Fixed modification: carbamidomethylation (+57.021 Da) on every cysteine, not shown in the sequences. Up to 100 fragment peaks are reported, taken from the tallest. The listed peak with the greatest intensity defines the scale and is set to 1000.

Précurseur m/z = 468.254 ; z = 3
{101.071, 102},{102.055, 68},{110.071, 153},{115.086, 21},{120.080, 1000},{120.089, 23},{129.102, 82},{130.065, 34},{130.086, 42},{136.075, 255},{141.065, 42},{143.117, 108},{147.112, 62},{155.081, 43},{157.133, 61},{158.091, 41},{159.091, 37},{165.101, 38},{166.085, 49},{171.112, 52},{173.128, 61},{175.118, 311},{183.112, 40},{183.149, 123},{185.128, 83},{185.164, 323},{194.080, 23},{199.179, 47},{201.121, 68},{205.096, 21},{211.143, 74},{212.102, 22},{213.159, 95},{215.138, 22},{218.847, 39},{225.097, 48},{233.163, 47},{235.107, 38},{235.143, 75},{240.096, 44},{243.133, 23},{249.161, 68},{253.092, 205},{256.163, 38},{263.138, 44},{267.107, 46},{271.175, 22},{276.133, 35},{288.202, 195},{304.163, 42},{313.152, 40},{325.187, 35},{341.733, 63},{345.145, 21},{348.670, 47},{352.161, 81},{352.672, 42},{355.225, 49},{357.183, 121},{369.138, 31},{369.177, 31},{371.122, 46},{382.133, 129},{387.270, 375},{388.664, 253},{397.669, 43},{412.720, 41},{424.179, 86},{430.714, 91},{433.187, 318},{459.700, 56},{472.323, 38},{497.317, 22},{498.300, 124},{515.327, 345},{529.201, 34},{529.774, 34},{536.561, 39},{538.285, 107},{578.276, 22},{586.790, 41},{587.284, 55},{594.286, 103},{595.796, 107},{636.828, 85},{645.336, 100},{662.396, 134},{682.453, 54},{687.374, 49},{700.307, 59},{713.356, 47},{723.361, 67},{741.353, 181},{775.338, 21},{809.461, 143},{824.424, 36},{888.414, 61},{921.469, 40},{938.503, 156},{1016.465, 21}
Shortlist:
* LVDHEFFQVLR, probability 99%
Modified residues: none; Theoretical neutral mass: 1401.7405 Da; Matched intensity: 57%; Bond coverage: 10 of 10; Order not fixed by the main ion series: none
Marked peaks:
- immonium Q, 101.071
- immonium E, 102.055
- immonium H, 110.071
- immonium F, 120.080
- y1-NH3, 158.091
- y1, 175.118
- a2, 185.164
- b2, 213.159
- internal DH-CO, 225.097
- internal DH, 253.092
- internal HE, 267.107
- y2-NH3, 271.175
- internal FQ, 276.133
- y2, 288.202
- internal VDH, 352.161
- internal DHE, 382.133
- y3, 387.270
- y4-H2O, 497.317
- y4-NH3, 498.300
- y4, 515.327
- internal DHEF, 529.201
- y8-NH3^2, 529.774
- y8^2, 538.285
- y9-H2O^2, 586.790
- y9-NH3^2, 587.284
- b5, 594.286
- y9^2, 595.796
- y10^2, 645.336
- y5, 662.396
- a6, 713.356
- b6, 741.353
- y6, 809.461
- b7, 888.414
- y7-NH3, 921.469
- y7, 938.503

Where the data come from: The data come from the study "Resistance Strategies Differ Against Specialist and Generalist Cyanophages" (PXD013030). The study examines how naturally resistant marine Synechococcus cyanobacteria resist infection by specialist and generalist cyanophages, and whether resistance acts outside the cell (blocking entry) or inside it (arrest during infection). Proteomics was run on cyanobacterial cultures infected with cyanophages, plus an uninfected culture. Recorded for this sample: organism: Synechococcus; treatment: cyanophage infection. The protease here was trypsin. Fragmentation was carried out by HCD, with Q Exactive as the instrument.